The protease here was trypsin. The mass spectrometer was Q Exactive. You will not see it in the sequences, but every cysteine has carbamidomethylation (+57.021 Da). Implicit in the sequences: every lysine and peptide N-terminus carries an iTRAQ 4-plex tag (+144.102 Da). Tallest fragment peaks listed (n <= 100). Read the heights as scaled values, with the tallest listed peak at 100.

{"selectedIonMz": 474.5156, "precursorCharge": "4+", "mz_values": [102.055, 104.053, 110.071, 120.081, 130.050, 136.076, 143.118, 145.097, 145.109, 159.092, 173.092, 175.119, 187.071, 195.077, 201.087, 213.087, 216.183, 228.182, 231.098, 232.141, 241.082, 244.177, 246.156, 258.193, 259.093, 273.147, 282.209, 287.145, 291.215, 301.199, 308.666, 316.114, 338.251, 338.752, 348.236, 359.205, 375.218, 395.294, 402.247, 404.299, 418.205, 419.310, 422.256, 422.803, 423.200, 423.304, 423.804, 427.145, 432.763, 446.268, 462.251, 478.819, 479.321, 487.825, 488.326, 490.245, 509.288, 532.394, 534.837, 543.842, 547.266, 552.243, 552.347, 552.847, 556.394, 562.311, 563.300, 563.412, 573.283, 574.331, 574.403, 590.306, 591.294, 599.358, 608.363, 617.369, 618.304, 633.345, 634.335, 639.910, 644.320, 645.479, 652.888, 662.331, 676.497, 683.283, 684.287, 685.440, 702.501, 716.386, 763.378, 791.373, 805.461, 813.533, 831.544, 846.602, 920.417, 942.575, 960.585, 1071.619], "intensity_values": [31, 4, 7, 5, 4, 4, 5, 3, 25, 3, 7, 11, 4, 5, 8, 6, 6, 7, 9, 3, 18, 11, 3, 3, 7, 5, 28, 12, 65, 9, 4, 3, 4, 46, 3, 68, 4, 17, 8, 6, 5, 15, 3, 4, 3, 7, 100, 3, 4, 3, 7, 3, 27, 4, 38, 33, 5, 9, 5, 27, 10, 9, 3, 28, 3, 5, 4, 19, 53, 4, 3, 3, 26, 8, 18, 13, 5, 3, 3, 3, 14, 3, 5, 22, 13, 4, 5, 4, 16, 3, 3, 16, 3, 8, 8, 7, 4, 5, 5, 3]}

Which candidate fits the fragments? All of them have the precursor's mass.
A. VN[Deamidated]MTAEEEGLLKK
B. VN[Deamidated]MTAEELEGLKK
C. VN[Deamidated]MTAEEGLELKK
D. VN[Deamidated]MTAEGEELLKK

A - VN[Deamidated]MTAEEEGLLKK. Matches among the b and y ions: 19 for A, 16 for B, 16 for C and 15 for D.

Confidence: confident
Peak identities: {"y1 +K": 291.22, "y2 +K": 563.41, "y2²⁺": 282.21, "y3 +L": 676.50, "y3²⁺": 338.75, "y4²⁺ +L": 395.29, "y5 +G": 846.60, "y5²⁺": 423.80, "y6²⁺ +E": 488.33, "y7²⁺ +E": 552.85, "y8²⁺ +E": 617.37, "y9²⁺ +A": 652.89, "b1 +V": 244.18, "b2 +N[Deamidated]": 359.21, "b3 +M": 490.25, "b4 +T": 591.29, "b5 +A": 662.33, "b6 +E": 791.37, "b7 +E": 920.42, "y6-H2O²⁺": 479.32, "y7-H2O²⁺": 543.84, "y8-H2O²⁺": 608.36, "b4-H2O": 573.28, "b5-H2O": 644.32, "a1": 216.18, "a3": 462.25, "a4": 563.30, "a5": 634.34, "a6": 763.38, "TA-CO internal": 145.10, "TA internal": 173.09, "EG internal": 187.07, "AE internal": 201.09, "EE-CO internal": 231.10, "EE-H2O internal": 241.08, "EE internal": 259.09, "EEG internal": 316.11, "GLLK internal": 556.39, "immonium E": 102.06, "immonium M": 104.05, "tag ion": 145.11}